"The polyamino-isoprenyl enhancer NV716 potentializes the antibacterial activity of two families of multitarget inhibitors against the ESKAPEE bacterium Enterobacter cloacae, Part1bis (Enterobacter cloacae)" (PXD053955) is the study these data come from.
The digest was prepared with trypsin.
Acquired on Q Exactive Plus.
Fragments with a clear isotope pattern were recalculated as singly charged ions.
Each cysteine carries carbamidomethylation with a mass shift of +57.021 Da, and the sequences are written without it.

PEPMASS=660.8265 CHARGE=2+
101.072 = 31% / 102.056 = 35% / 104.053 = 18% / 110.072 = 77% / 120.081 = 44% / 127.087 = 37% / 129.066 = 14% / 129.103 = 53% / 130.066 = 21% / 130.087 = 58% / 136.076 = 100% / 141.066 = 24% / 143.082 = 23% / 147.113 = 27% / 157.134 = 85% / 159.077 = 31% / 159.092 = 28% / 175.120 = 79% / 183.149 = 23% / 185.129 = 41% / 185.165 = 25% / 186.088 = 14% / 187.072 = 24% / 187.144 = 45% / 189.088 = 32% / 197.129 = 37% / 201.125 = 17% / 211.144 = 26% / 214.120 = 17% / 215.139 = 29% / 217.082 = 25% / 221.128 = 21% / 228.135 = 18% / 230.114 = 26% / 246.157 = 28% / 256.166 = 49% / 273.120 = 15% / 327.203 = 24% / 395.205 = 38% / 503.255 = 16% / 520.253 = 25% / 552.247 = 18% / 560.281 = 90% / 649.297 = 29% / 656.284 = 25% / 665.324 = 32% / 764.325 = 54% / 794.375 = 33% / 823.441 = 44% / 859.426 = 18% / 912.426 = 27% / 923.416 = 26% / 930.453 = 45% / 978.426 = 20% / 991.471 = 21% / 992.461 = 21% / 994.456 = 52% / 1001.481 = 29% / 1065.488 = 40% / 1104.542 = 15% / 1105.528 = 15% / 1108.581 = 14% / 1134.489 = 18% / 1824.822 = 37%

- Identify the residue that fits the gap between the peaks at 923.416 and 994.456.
  The gap equals 71.040 and corresponds to alanine (A), which has a residue mass of 71.037.

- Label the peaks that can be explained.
  175.120: y1; 552.247: y4; 665.324: y5; 794.375: y6; 923.416: y7; 994.456: y8; 1065.488: y9; 143.082: b2; 256.166: b3; 327.203: b4; 930.453: y8-CH4SO; 102.056: imm. E; 104.053: imm. M

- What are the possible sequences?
  AALAAEELEM[Oxidation]TR [0.99]

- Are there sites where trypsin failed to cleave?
  Zero missed sites.

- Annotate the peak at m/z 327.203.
  The annotation at m/z 327.203 is b4, which stands for the first 4 residues (AALA), charge 1+.